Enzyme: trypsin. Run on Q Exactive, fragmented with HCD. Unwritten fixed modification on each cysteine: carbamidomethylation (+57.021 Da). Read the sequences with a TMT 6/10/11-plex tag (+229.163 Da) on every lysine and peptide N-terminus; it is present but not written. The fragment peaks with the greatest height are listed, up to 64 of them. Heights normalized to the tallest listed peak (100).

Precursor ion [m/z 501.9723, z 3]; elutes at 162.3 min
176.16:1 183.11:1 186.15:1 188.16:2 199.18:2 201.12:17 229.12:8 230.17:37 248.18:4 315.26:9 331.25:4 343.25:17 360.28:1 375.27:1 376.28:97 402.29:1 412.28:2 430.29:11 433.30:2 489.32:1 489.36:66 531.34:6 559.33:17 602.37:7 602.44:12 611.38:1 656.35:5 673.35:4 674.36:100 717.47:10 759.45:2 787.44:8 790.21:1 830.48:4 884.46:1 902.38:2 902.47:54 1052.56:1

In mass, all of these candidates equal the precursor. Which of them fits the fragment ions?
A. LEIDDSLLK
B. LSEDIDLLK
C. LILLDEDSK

B
The b and y ions that match come to 5 for A, 10 for B and 2 for C.

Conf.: 0.99
Assigned peaks:
- 674.36: b4+
- 376.28: y1+
- 489.36: y2+
- 902.47: b6+
- 230.17: intact tag
- 559.33: b3+
- 201.12: DI-CO internal
- 343.25: b1+
- 602.44: y3+
- 430.29: b2+
- 717.47: y4+
- 315.26: a1+
- 787.44: b5+
- 229.12: DI internal
- 531.34: a3+
- 656.35: b4-H2O+
- 759.45: a5+
- 412.28: b2-H2O+
- 884.46: b6-H2O+
- 402.29: a2+